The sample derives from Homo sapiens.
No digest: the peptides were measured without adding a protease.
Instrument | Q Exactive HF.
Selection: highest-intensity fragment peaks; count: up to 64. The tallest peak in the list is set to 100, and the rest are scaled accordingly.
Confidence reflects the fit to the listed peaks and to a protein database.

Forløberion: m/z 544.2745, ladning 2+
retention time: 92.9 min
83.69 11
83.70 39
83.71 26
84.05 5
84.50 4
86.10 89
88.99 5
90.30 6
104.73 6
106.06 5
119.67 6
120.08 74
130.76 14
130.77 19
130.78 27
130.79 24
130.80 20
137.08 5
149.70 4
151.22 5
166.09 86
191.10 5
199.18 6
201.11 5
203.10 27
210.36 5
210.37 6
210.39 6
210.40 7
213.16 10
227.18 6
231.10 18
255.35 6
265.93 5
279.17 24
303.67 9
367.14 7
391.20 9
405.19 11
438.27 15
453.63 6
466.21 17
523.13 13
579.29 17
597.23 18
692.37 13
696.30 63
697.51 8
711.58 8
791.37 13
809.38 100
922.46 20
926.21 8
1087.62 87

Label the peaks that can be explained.
84.05 E-H2O immonium
86.10 L/I immonium
120.08 F immonium
166.09 y1
199.18 int LL-CO
203.10 a2
213.16 int VL
227.18 int LL
231.10 b2
279.17 y2
367.14 int NDH
405.19 b7++
466.21 int NDHV
597.23 b5
696.30 b6
791.37 b7-H2O
809.38 b7
922.46 b8

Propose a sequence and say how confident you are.
TENDHVLLF (confidence 99%)

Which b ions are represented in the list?
b2, b5, b6, b7 and b8.

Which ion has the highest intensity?
At m/z 809.38: b7, corresponding to the first 7 residues (TENDHVL), charge 1+.

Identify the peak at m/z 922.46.
At m/z 922.46 the ion is b8, which denotes the first 8 residues (TENDHVLL), charge 1+.